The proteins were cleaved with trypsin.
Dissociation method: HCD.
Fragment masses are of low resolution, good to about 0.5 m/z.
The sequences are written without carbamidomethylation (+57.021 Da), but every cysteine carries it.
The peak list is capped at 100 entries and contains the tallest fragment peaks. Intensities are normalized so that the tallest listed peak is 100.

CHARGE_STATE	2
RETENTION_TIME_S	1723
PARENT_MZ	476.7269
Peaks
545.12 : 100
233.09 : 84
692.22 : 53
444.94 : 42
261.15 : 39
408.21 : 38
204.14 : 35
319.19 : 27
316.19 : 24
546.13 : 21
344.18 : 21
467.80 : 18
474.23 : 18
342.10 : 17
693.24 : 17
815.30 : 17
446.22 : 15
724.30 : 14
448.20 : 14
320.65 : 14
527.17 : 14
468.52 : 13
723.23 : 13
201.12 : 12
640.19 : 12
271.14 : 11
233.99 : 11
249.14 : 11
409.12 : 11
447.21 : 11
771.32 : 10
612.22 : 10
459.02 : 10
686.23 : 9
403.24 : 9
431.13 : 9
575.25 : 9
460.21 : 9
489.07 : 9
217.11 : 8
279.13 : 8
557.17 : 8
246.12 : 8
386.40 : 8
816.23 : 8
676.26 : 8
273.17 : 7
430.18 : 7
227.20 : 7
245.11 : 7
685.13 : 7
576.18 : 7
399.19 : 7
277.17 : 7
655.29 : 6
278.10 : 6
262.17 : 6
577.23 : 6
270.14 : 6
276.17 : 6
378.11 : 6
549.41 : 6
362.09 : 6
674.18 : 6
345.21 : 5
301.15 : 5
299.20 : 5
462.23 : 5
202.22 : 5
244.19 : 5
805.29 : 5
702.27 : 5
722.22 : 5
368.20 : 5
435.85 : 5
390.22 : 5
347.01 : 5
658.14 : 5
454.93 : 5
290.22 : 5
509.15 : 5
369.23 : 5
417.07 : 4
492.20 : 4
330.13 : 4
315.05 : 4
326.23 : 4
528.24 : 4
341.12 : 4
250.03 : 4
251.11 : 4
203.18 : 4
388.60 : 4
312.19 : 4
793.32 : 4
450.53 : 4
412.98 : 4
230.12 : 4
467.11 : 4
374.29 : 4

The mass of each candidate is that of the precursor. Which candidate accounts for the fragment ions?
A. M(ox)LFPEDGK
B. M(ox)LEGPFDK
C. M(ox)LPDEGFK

A = M(ox)LFPEDGK. The b and y ions that match come to 11 for A, 9 for B and 5 for C.

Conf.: 99%
Fragment ions:
y_5	545.12
a_2	233.09
y_6	692.22
b_2	261.15
b_3	408.21
y_2	204.14
y_3	319.19
y_5 iso1	546.13
precursor-18^2+	467.80
y_6 iso1	693.24
y_4	448.20
b_3 iso1	409.12
y_7^2+	403.24
y_4-18	430.18
y_3-18	301.15
b_3-18	390.22